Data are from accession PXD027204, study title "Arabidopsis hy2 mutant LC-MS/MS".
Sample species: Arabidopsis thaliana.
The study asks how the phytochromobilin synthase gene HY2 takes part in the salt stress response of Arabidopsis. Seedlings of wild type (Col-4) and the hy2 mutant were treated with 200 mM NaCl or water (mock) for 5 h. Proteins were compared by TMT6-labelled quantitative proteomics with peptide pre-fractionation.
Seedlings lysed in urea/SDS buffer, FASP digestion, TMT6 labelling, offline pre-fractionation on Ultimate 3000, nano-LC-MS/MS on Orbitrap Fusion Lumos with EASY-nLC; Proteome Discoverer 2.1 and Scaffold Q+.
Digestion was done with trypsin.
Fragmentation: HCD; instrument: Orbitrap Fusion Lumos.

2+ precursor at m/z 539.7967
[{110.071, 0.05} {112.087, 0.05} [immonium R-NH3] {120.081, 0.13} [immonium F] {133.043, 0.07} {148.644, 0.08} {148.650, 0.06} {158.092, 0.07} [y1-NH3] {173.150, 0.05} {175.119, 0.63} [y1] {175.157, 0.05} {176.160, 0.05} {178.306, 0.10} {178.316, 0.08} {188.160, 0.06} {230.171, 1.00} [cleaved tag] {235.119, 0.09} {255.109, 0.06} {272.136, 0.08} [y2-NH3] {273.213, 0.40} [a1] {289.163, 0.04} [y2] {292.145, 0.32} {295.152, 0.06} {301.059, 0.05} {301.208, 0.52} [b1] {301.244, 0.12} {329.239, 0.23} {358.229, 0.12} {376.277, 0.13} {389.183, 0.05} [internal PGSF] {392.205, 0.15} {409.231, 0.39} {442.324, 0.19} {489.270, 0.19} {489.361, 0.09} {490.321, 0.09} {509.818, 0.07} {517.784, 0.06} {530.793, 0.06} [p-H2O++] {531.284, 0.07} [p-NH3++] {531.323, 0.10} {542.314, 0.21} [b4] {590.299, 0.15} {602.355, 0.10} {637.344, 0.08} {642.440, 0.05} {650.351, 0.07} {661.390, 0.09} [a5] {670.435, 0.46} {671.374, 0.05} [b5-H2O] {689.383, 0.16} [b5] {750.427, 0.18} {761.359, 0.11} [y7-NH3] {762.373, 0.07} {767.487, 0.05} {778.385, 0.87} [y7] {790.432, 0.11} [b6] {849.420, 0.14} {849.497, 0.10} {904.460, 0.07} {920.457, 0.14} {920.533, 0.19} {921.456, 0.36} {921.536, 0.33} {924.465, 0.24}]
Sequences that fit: {"[+229.1629]-APGSFTNR": "99%"}
Mods: a TMT 6/10/11-plex tag on the N-terminus
Elemental formula: C44[13C]4H76N13[15N]O14
Monoisotopic mass: 1077.5770 Da
Precursor error: +1.7 ppm
Protein: Small ribosomal subunit protein eS1y (RPS3AB, Q42262)
Protein positions: 34-41
Taxon: Arabidopsis thaliana
Neutral mass: 1077.579 Da
Order taken from the database: P2-S4